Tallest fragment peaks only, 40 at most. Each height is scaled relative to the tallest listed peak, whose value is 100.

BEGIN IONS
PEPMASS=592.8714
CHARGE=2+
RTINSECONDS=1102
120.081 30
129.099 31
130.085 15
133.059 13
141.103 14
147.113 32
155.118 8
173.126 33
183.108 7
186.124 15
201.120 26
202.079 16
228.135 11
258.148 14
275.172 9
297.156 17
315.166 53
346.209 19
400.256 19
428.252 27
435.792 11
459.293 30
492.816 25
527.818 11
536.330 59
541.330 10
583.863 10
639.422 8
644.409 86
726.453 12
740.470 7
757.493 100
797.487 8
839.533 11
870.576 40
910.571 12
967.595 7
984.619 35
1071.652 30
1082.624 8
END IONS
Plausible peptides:
#1 LSNLIK(+57.02)LAQK: very likely
Mods: carbamidomethylation on K6 | Molecular formula: C53H97N15O15 | Backbone bonds with an ion: 9 of 9 | Species: Homo sapiens | Observed mass: 1183.728 Da | Order not shown by the fragments: none
Marked peaks:
130.085: y1-NH3
147.113: y1
173.126: a2
228.135: NL internal
258.148: y2-NH3
275.172: y2
297.156: b3-H2O
315.166: b3
346.209: y3
400.256: a4
428.252: b4
435.792: y7^2+
459.293: y4
492.816: y8^2+
527.818: y9-NH3^2+
536.330: y9^2+
541.330: b5
583.863: precursor-H2O^2+
644.409: y5
726.453: b6
740.470: y6-NH3
757.493: y6
839.533: b7
870.576: y7
910.571: b8
967.595: y8-NH3
984.619: y8
1071.652: y9

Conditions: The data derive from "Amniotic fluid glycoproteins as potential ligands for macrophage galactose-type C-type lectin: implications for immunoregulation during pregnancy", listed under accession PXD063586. organism=Homo sapiens. The study tests whether human amniotic fluid glycoproteins bind the macrophage galactose-type C-type lectin (MGL, CLEC10A), a possible immunoregulatory route during pregnancy. Amniotic fluid proteins were isolated by MGL pull-down and by the GalNAc-binding lectins WFL and VVL, and identified by LC-MS/MS. MGL-isolated proteins were also separated by gel into fractions. Sample details: material: amniotic fluid. Proteolysis was carried out with trypsin. Instrument used: Orbitrap Exploris 480.